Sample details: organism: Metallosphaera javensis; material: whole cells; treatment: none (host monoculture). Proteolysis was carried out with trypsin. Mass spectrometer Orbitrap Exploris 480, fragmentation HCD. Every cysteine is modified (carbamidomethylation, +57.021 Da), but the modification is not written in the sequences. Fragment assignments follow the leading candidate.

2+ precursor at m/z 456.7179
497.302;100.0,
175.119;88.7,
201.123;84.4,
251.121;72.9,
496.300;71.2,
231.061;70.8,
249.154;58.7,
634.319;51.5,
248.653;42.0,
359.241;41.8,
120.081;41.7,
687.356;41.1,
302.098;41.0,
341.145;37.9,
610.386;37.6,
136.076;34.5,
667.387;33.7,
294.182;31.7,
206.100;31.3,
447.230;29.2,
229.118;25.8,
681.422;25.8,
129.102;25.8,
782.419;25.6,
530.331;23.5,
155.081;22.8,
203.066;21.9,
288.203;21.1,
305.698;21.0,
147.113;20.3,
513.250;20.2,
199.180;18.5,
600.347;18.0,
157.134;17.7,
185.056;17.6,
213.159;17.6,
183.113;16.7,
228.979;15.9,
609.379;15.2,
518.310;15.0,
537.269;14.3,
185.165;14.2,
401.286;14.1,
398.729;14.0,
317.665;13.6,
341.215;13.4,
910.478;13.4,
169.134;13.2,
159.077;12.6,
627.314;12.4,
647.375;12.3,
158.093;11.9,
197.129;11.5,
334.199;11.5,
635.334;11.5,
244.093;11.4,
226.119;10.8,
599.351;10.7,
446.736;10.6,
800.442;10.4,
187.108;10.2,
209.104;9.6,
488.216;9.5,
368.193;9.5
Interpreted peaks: 147.113 -> y1, 294.182 -> y2, 537.269 -> y5, 634.319 -> y6, 317.665 -> y6²⁺, 129.102 -> y1-H2O, 251.121 -> a2, 120.081 -> F immonium
Peptide call: MFPGADFK (confidence 0.90)
Modifications: none | Calculated mass: 911.4211 Da | Mass error: +0.1 ppm | Share of listed intensity explained: 16% | Cleavages seen: 4 of 7 | Neutral mass: 911.421 Da
Probable co-eluting peptide: IDLDQDHELLR [z=3] - 175.119 -> y1, 229.118 -> b2, 288.203 -> y2, 401.286 -> y3, 530.331 -> y4, 667.387 -> y5, 782.419 -> y6, 910.478 -> y7